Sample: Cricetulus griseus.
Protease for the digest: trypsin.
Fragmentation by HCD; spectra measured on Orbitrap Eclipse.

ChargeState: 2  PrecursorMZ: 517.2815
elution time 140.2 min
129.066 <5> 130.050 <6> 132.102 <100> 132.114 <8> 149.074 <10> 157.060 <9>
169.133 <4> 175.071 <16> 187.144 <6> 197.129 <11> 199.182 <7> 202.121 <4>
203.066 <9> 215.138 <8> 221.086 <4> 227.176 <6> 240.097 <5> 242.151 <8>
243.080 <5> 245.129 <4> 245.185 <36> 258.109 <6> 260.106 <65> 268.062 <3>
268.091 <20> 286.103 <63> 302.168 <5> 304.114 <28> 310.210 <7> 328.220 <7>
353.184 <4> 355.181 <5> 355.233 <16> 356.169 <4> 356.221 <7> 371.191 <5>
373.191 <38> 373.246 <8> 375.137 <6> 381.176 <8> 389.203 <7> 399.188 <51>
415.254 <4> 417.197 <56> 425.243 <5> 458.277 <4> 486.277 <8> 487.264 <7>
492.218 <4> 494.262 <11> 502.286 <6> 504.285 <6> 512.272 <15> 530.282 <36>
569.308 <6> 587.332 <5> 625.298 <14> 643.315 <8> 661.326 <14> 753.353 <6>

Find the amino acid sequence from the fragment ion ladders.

For precursor m/z 517.2815 and charge 2+: neutral mass 1032.548 Da.

Starting from water plus a proton (19.018), the y series reads from the C-terminus:
y1 132.102: +113.084 = L/I
y2 245.185: +113.083 = L/I
y3 373.246: +128.061 = Q
y4 504.285: +131.039 = M
Spacing between the final y ion and MH+: 529.27 = a stretch of undetermined residues

b ladder as read from the N-terminus, with a proton (1.007) as the base:
b2 203.066: +202.059 = possibly A + M, or D + S
b3 304.114: +101.048 = T
b4 417.197: +113.083 = L/I
b5 530.282: +113.085 = L/I
b6 661.326: +131.044 = M
The gap from the last b ion to the whole peptide (MH+, less water) is 354.22, which corresponds to a stretch of undetermined residues

Combined: <202.059>TLLMQLL. These steps give only the mass of each gap. Each L may be isoleucine.

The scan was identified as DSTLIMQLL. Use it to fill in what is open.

The gap of 202.059 is DS, calculated 202.059.
The peptide's calculated mass is 1032.553 Da.

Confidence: 99%
Matched peaks: 132.10 = y1, 175.07 = a2, 187.14 = internal-TL-28, 197.13 = internal-TL-18, 203.07 = b2, 215.14 = internal-TL, 227.18 = y2-18, 242.15 = internal-QL, 245.19 = y2, 260.11 = internal-MQ, 286.10 = b3-18, 304.11 = b3, 355.23 = y3-18, 356.22 = y3-17, 373.19 = internal-IMQ, 373.25 = y3, 389.20 = a4, 399.19 = b4-18, 415.25 = internal-STLI, 417.20 = b4, 486.28 = y4-18, 487.26 = y4-17, 502.29 = a5, 504.29 = y4, 512.27 = b5-18, 530.28 = b5, 643.32 = b6-18, 661.33 = b6